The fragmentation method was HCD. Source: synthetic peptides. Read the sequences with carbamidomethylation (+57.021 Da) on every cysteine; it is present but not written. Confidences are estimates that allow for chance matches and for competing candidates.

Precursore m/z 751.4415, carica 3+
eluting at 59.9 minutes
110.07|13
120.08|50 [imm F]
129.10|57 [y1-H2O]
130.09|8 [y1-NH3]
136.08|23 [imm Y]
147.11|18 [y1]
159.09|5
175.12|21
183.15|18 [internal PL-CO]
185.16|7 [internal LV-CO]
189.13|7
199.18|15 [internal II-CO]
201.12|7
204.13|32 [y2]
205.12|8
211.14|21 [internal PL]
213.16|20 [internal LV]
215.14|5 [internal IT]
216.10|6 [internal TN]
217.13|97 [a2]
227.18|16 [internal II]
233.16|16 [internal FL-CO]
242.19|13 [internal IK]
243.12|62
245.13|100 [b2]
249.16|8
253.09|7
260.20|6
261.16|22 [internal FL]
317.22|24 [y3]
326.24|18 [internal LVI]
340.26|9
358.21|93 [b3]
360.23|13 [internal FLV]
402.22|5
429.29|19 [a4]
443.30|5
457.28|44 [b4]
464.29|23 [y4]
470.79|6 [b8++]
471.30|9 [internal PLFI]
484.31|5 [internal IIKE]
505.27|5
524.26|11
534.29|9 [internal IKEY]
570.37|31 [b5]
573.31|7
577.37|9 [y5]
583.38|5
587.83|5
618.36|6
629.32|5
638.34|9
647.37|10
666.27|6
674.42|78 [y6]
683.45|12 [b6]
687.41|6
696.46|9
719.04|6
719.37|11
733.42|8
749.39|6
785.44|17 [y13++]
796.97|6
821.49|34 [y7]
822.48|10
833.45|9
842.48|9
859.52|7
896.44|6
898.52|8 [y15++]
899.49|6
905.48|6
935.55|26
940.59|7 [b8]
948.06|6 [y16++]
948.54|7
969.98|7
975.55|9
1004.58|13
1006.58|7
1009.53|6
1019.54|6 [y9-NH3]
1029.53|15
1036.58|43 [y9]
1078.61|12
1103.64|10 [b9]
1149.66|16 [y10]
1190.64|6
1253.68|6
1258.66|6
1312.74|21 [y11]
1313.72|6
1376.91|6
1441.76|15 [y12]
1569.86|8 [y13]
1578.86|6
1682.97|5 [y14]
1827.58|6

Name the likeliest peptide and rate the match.
PFLVIIKEYITNFPLFIGK
Estimated probability: 0.99

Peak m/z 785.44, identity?
The identity of the m/z 785.44 peak is y13++: the last 13 residues (KEYITNFPLFIGK), charge 2+.

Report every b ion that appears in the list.
b2, b3, b4, b5, b6, b8 and b9.

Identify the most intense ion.
That's b2 at m/z 245.13, in other words the first 2 residues (PF), charge 1+.

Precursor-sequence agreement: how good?
The calculated m/z equals 751.4413; accordingly, the error equals +0.3 ppm.